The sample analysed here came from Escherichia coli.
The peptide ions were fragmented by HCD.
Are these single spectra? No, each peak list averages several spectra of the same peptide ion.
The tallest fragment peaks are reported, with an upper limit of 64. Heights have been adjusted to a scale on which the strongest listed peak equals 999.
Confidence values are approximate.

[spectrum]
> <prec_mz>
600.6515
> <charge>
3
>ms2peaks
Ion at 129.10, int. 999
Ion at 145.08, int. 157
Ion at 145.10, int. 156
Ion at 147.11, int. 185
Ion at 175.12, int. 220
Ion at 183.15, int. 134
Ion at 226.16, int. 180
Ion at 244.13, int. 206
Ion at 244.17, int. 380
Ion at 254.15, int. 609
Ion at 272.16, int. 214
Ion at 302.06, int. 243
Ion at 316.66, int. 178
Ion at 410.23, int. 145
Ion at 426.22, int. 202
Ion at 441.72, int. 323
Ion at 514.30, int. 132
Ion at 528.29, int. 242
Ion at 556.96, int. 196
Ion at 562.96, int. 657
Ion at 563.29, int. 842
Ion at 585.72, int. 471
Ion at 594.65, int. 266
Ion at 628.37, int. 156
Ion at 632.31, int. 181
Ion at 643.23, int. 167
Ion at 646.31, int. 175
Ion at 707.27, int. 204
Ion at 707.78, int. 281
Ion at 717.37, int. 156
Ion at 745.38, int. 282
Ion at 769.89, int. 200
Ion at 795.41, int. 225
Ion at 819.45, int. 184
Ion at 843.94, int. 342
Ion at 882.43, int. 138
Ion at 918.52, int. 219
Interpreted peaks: y1 +K at 147.11 | y2 +P at 244.17 | y6 at 646.31 | y7 +V at 745.38 | y8(2+) +H at 441.72 | y14(2+) at 795.41 | y15(2+) +P at 843.94 | y15(3+) at 562.96 | b7 at 819.45 | b7(2+) at 410.23 | b8 +V at 918.52 | b9(2+) +H at 528.29 | y1-18 at 129.10 | y2-18 at 226.16 | b14-18(2+) at 769.89 | a2 at 183.15 | precursor-18(3+) at 594.65 | y15(3+) 13C at 563.29
Peptide call: LPTDRVHVHVEEGSPK (confidence 99%)
Molecular formula: C78H126N24O25
Calculated mass: 1798.9326 Da
Bonds covered: 8 of 15
Protein: Universal stress protein F (uspF, P37903)
Protein's organism: Escherichia coli
Residues whose order the peaks leave open: T3-H7, E11-S14